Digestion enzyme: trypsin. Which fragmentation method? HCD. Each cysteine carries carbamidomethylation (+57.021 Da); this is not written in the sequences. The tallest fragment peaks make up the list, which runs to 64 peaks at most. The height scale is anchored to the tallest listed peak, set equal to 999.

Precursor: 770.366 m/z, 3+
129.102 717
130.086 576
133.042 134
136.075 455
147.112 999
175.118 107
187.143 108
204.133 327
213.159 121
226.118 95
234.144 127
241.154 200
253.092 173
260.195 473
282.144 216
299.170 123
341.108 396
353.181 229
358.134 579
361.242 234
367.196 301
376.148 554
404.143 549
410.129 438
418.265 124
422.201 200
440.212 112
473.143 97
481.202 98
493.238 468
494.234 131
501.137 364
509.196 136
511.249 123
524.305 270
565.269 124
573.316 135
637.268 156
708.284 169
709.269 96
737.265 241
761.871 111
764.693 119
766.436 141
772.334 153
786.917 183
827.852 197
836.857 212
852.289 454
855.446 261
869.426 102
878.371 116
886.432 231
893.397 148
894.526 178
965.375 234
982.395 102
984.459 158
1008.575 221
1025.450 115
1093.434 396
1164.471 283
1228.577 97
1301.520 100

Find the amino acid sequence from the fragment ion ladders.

Precursor at m/z 770.366 and 3+, hence neutral mass 2308.076 Da.

y series, C-terminal end first, starting from the mass of water plus a proton (19.018):
y1 147.112: +128.094 = K
y2 260.195: +113.083 = L/I
y3 361.242: +101.047 = T
y4 524.305: +163.063 = Y
y6 766.436: +242.131 = a gap that may be E + L/I, or K + N (this step gives no order)
y7 894.526: +128.090 = K
y8 1008.575: +114.049 = N
From the final y ion to the full peptide (MH+): 1300.51 = an unread stretch

b series (read from the N-terminus; start 1.007, a proton):
b? 341.108: +340.101 = an unread stretch
b? 501.137: +160.029 = C(+57.02)
b? 737.265: +236.128 = a gap that may be H + V (this step gives no order)
b? 852.289: +115.024 = D
b? 965.375: +113.086 = L/I
b? 1093.434: +128.059 = Q
b? 1164.471: +71.037 = A
b? 1301.520: +137.049 = H

Result: <340.101>C<236.128>DLQAHNK<242.131>YTLK, incomplete where a mass is shown. Leu and Ile weigh the same, so both are written L.

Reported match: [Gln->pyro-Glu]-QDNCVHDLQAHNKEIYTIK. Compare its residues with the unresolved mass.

340.101 = [Gln->pyro-Glu]-QDN (calculated 340.102)
236.128 = VH (calculated 236.127)
242.131 = EI (calculated 242.127)
Total: 2308.091 Da calculated, 2308.076 Da from the precursor.

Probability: 0.99
Assignments: [(129.102, "y1-H2O"), (130.086, "y1-NH3"), (133.042, "imm. C(cam)"), (136.075, "imm. Y"), (147.112, "y1"), (253.092, "internal HD"), (260.195, "y2"), (341.108, "b3"), (361.242, "y3"), (473.143, "a4"), (494.234, "internal HDLQ"), (501.137, "b4"), (524.305, "y4"), (573.316, "y9 2+"), (708.284, "b12 2+"), (709.269, "a6"), (737.265, "b6"), (764.693, "p-NH3 3+"), (766.436, "y6"), (772.334, "b13 2+"), (786.917, "y13 2+"), (827.852, "b14-H2O 2+"), (836.857, "b14 2+"), (852.289, "b7"), (855.446, "y14 2+"), (893.397, "b15 2+"), (894.526, "y7"), (965.375, "b8"), (1008.575, "y8"), (1025.450, "b17 2+"), (1093.434, "b9"), (1164.471, "b10"), (1301.520, "b11")]